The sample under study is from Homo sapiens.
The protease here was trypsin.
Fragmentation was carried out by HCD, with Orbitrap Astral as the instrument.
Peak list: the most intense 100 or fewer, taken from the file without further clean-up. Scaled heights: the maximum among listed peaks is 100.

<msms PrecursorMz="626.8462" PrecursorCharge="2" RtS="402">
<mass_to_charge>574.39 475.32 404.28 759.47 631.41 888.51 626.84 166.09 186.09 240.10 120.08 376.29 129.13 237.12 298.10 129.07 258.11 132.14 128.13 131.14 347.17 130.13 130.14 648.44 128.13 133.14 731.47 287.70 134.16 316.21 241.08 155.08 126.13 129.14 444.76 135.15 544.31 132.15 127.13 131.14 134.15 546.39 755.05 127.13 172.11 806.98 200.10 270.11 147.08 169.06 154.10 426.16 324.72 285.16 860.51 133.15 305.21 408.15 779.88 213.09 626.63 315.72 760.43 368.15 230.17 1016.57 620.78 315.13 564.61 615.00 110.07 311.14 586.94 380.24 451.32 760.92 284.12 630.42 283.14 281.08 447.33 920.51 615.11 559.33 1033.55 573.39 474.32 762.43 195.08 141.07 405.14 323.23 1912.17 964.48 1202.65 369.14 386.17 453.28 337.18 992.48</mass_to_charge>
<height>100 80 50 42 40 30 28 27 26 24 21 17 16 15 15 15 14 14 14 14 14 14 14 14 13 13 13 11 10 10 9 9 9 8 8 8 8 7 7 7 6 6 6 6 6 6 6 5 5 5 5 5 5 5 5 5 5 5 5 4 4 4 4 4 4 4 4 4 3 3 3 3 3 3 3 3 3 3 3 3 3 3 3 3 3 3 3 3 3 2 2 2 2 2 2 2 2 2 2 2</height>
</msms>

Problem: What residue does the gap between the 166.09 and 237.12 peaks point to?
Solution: Peak-to-peak difference 71.03; matches alanine (A), residue mass 71.04.

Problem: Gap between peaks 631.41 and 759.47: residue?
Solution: The spacing of 128.06 matches glutamine (Q), whose residue mass is 128.06.

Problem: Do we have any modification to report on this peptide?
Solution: Yes, the peptide has a TMTpro tag on the N-terminus.

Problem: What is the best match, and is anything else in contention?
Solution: [+304.2071]-VAVGQEQAF - very high

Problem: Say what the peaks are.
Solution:
y1+: 166.09
y2+: 237.12
b1+: 404.28
b2+: 475.32
b3+: 574.39
b4+: 631.41
b5+: 759.47
b6+: 888.51
b7+: 1016.57
y3-H2O+: 347.17
a1+: 376.29
a2+: 447.33
a3+: 546.39
a5+: 731.47
a6+: 860.51
p++: 626.84
internal-QA-CO: 172.11
internal-GQ: 186.09
internal-QA: 200.10
internal-QE-H2O: 240.10
internal-QE: 258.11
internal-VGQ: 285.16
internal-GQE: 315.13
internal-QEQ-H2O: 368.15
internal-QEQ: 386.17
imm. F: 120.08
tag ion: 305.21
tag reporter: 126.13
tag reporter: 127.13
tag reporter: 127.13
tag reporter: 128.13
tag reporter: 128.13
tag reporter: 129.13
tag reporter: 129.14
tag reporter: 130.13
tag reporter: 130.14
tag reporter: 131.14
tag reporter: 131.14
tag reporter: 132.14
tag reporter: 132.15
tag reporter: 133.14
tag reporter: 133.15
tag reporter: 134.15
tag reporter: 134.16
tag reporter: 135.15

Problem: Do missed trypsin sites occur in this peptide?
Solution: No site was missed.